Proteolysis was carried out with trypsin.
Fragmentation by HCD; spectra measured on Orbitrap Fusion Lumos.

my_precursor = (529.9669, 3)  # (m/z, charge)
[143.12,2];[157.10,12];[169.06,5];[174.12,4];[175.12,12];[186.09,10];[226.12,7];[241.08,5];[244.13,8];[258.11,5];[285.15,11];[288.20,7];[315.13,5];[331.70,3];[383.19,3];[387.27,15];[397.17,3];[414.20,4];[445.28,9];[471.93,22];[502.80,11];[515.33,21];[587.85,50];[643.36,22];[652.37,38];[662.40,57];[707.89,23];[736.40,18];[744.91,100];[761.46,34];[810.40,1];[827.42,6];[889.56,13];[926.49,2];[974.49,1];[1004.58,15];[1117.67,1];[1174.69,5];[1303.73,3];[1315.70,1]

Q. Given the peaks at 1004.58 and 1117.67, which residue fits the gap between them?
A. Taking the difference yields 113.09, in agreement with leucine or isoleucine (L/I), residue mass 113.08.

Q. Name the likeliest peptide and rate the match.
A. VGQEGLDKVFQVLR
Est. probability: 99%

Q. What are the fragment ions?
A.
- 175.12: y1
- 288.20: y2
- 387.27: y3
- 515.33: y4
- 662.40: y5
- 331.70: y5^2
- 761.46: y6
- 889.56: y7
- 445.28: y7^2
- 1004.58: y8
- 502.80: y8^2
- 1117.67: y9
- 1174.69: y10
- 587.85: y10^2
- 1303.73: y11
- 652.37: y11^2
- 744.91: y13^2
- 157.10: b2
- 285.15: b3
- 414.20: b4
- 827.42: b8
- 926.49: b9
- 643.36: y11-H2O^2
- 707.89: y12-NH3^2
- 736.40: y13-NH3^2
- 397.17: b4-NH3
- 186.09: int. GQ
- 244.13: int. DK
- 258.11: int. QE
- 315.13: int. GQE

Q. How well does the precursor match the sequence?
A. From the calculated m/z, 529.9666, an error of +0.5 ppm follows.